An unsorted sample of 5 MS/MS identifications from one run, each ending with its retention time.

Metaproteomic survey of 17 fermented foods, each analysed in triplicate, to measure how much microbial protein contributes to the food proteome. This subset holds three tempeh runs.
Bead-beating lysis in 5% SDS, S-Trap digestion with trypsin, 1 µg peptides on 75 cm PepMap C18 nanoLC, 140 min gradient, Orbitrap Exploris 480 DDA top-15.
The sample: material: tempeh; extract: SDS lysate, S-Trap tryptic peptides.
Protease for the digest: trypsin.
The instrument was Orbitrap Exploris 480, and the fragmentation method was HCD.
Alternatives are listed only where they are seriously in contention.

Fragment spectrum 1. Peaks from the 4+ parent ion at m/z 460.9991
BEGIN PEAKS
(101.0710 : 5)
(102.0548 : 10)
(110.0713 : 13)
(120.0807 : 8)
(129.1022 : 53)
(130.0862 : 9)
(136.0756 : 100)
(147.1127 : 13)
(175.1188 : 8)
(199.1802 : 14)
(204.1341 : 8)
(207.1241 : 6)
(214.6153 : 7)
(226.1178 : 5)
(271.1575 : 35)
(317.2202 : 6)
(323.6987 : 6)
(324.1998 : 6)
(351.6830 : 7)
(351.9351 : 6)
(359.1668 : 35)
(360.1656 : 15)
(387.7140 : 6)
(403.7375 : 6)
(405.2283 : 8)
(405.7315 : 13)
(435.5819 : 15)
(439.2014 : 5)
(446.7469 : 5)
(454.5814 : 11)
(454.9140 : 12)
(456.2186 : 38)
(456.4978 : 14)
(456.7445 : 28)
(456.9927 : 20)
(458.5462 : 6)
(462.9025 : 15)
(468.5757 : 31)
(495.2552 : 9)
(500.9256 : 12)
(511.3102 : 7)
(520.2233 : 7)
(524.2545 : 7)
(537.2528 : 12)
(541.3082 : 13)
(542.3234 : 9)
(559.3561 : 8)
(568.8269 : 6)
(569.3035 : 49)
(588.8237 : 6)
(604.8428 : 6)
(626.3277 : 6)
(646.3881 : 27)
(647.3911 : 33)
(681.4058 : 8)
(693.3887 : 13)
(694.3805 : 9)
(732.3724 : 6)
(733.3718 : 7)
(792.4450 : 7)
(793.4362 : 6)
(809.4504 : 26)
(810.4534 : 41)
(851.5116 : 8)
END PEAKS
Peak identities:
- y1, 147.1127
- y6, 681.4058
- y8, 851.5116
- y10++, 511.3102
- y11++, 568.8269
- y13+++, 435.5819
- b4, 537.2528
- b8++, 439.2014
- b10++, 524.2545
- b13+++, 468.5757
- b14+++, 500.9256
- y1-H2O, 129.1022
- y1-NH3, 130.0862
- b4-NH3, 520.2233
- a1, 101.0710
- precursor-H2O++++, 456.4978
- precursor-NH3++++, 456.7445
- imm. H, 110.0713
- precursor-NH3++++ isotope, 456.9927
Best candidate: QDRHPADGIGISRPPPK
Est. probability: 99%
Probably mixed in: SRDPIYSNKLGK, 3+, precursor 459.92. Ions: y2 204.1341, y3 317.2202, b3 359.1668, b4 456.2186, y5 559.3561, b5 569.3035, y6 646.3881, b6 732.3724, y7 809.4504
RT: 37.4 min

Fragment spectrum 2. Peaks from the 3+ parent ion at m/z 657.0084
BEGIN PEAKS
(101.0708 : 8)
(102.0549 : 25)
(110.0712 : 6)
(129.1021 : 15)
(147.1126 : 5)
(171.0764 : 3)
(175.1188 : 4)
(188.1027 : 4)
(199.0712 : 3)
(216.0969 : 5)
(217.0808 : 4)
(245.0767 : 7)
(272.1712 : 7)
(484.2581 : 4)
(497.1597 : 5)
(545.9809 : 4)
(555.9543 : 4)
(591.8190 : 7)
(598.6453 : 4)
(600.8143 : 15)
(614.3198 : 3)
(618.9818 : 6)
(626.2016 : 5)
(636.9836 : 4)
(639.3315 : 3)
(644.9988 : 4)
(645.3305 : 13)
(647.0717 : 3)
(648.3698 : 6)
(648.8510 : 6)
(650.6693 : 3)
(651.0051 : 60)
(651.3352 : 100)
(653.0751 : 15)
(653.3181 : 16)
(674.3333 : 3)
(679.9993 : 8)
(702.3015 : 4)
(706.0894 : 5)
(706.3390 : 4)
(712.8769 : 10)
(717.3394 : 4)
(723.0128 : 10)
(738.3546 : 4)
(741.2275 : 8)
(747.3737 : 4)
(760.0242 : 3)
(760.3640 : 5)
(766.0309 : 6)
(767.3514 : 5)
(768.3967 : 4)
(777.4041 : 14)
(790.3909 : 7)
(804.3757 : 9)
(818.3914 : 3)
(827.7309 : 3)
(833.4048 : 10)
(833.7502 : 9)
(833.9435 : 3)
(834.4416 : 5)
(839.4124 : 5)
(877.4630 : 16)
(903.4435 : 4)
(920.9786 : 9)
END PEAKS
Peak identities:
- y1, 147.1126
- y8++, 484.2581
- y10++, 591.8190
- y11++, 648.3698
- y12++, 712.8769
- y13++, 777.4041
- y14++, 833.9435
- y15++, 877.4630
- y16++, 920.9786
- y16+++, 614.3198
- b2, 216.0969
- y1-H2O, 129.1021
- y13-H2O++, 768.3967
- b2-NH3, 199.0712
- b11-H2O++, 639.3315
- b15-NH3++, 839.4124
- b16-NH3++, 903.4435
- a1, 101.0708
- a2, 188.1027
- precursor-H2O+++, 651.0051
- precursor-NH3+++, 651.3352
- imm. E, 102.0549
- imm. H, 110.0712
- y14++ isotope, 834.4416
Best candidate: QSSLEEISKHRAEAQQK
Est. probability: 99%
RT: 35.5 min

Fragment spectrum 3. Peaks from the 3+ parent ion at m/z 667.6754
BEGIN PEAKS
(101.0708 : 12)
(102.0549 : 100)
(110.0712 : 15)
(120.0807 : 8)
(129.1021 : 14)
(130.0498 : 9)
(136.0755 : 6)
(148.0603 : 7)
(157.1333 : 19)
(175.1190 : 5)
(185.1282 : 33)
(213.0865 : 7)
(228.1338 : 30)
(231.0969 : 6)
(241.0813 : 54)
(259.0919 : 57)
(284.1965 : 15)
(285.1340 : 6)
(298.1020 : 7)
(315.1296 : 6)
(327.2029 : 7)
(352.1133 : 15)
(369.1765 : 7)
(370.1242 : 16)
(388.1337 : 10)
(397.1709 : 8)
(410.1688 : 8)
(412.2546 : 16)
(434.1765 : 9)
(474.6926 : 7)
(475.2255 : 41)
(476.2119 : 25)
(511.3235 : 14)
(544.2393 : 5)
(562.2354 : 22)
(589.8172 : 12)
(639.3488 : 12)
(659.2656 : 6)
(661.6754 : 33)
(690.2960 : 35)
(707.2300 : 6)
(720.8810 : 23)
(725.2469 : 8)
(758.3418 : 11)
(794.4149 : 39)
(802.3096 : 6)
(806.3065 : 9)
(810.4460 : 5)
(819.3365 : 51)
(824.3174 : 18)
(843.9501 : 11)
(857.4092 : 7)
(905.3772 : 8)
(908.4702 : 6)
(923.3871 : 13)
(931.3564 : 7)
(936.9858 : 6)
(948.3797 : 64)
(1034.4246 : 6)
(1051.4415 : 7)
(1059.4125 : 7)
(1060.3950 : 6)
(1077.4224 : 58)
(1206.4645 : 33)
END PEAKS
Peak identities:
- y7, 810.4460
- y10++, 589.8172
- y11++, 639.3488
- y12++, 720.8810
- y13++, 794.4149
- y14++, 843.9501
- y15++, 908.4702
- y16++, 936.9858
- b3, 315.1296
- y1-H2O, 129.1021
- b3-NH3, 298.1020
- b4-NH3, 397.1709
- b5-NH3, 544.2393
- a1, 101.0708
- precursor-H2O+++, 661.6754
- imm. E, 102.0549
- imm. H, 110.0712
- imm. F, 120.0807
- imm. Y, 136.0755
Best candidate: QGEVFYVPRDENLGHLK
Est. probability: 99%
RT: 63.4 min

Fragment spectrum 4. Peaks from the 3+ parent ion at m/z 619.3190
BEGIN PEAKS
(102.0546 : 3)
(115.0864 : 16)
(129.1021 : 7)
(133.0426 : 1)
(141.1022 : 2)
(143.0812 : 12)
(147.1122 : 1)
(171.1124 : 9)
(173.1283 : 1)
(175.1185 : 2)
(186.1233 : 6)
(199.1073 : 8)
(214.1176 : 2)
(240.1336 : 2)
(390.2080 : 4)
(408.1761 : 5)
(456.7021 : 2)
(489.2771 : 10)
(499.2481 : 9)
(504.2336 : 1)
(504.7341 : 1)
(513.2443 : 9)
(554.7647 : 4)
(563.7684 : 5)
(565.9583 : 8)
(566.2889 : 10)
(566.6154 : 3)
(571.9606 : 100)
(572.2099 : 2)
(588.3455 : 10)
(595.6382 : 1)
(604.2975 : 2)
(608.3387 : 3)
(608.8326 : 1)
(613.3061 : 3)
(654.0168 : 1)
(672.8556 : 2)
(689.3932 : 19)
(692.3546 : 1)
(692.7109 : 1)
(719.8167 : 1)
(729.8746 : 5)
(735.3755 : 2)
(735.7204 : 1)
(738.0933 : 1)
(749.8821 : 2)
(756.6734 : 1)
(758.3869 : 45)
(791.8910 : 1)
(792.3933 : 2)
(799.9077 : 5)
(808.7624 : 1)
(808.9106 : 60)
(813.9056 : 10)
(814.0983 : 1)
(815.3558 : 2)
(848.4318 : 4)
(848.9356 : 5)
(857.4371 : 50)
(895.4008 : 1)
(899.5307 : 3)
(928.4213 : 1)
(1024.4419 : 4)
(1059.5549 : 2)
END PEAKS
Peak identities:
- y1, 175.1185
- y3, 390.2080
- y4, 489.2771
- y5, 588.3455
- y6, 689.3932
- y8, 899.5307
- y9, 1059.5549
- y10++, 608.3387
- y11++, 672.8556
- y12++, 729.8746
- y13++, 758.3869
- y14++, 808.9106
- y15++, 857.4371
- y15+++, 571.9606
- y16+++, 595.6382
- b2, 143.0812
- b3, 240.1336
- y14-H2O++, 799.9077
- y15-H2O++, 848.4318
- a2, 115.0864
- int(PT-CO), 171.1124
- int(PT), 199.1073
- imm. E, 102.0546
- imm. C(cam), 133.0426
- y15-H2O++ isotope, 848.9356
Best candidate: AAPTGNERC(+57.02)PLTVVQSR
Est. probability: 99%
RT: 47.5 min

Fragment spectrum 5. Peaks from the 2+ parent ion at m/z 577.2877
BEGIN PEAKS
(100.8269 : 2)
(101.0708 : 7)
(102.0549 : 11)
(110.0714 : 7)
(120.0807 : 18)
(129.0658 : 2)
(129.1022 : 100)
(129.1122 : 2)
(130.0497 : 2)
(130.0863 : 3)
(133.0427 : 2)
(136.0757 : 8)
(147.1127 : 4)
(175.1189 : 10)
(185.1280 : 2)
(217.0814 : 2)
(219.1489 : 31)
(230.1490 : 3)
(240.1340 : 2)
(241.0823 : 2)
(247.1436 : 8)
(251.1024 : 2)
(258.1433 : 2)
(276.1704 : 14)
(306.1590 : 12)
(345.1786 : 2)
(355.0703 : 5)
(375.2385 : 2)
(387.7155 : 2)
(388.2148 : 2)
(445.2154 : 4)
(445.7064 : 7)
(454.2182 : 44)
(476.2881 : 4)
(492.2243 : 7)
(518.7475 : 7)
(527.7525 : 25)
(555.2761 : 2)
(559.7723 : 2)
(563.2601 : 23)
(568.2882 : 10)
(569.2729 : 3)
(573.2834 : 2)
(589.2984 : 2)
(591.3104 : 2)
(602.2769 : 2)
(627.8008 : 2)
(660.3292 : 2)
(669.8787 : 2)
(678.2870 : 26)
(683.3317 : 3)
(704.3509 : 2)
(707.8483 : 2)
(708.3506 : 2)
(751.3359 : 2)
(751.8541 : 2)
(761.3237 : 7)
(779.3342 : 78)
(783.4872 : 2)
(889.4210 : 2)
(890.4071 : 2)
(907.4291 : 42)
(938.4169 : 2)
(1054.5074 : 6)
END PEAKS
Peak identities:
- y1, 175.1189
- y2, 306.1590
- y4, 492.2243
- y5, 563.2601
- y6, 678.2870
- y7, 779.3342
- y8, 907.4291
- y8++, 454.2182
- y9++, 527.7525
- b2, 247.1436
- b3, 375.2385
- b4, 476.2881
- b5, 591.3104
- y7-H2O, 761.3237
- y8-H2O, 889.4210
- y8-NH3, 890.4071
- y8-H2O++, 445.2154
- y8-NH3++, 445.7064
- y9-H2O++, 518.7475
- a2, 219.1489
- int(AG-CO), 101.0708
- int(AG), 129.0658
- int(TD), 217.0814
- int(KT), 230.1490
- int(FK), 276.1704
- int(KTD), 345.1786
- imm. E, 102.0549
- imm. F, 120.0807
- imm. R, 129.1122
Best candidate: VFKTDAGEMR
Est. probability: 99%
RT: 38.1 min